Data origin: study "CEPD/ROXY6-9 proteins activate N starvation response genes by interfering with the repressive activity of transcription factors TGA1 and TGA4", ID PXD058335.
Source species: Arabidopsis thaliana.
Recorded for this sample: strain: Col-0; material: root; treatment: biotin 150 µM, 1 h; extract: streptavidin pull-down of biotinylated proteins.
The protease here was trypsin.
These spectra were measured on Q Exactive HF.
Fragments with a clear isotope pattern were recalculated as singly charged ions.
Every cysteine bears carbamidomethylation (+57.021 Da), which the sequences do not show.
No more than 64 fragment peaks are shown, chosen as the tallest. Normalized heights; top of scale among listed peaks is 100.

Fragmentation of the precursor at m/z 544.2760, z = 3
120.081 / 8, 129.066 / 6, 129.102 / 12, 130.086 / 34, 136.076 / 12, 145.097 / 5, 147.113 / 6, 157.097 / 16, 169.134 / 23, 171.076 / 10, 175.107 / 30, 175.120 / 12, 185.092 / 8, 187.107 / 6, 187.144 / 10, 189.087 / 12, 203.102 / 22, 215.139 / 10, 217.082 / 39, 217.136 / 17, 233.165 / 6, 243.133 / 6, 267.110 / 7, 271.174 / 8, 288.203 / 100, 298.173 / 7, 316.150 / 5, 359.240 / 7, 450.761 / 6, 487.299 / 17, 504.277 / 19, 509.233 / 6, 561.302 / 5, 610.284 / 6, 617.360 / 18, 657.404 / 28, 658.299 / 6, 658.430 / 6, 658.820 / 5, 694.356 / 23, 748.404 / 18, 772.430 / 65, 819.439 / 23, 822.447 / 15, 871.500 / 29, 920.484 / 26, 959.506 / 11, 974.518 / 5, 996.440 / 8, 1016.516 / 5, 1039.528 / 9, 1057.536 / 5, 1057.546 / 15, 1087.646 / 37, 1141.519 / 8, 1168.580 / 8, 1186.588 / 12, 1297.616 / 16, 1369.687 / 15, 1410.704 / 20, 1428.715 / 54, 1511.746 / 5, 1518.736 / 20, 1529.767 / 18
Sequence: TTLEEHTAMITDIR
Match confidence: 0.99
Close rivals: n/a
Formula: C68H115N19O25S
Calculated mass: 1629.8032 Da
Precursor error: +1.8 ppm
Backbone bonds with an ion: 11 of 13
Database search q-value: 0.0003
Matched peaks: 175.120 [y_1], 288.203 [y_2], 504.277 [y_4], 617.360 [y_5], 748.404 [y_6], 819.439 [y_7], 920.484 [y_8], 1057.546 [y_9], 1186.588 [y_10], 1428.715 [y_12], 1529.767 [y_13], 203.102 [b_2], 271.174 [y_2-NH3], 1039.528 [y_9-H2O], 1168.580 [y_10-H2O], 1297.616 [y_11-H2O], 1410.704 [y_12-H2O], 1511.746 [y_13-H2O], 185.092 [b_2-H2O], 298.173 [b_3-H2O], 996.440 [b_9-H2O], 175.107 [a_2], 187.144 [internal TL-CO], 189.087 [internal TD-CO], 215.139 [internal TL], 217.082 [internal TD], 243.133 [internal LE], 267.110 [internal EH], 509.233 [internal LEEH]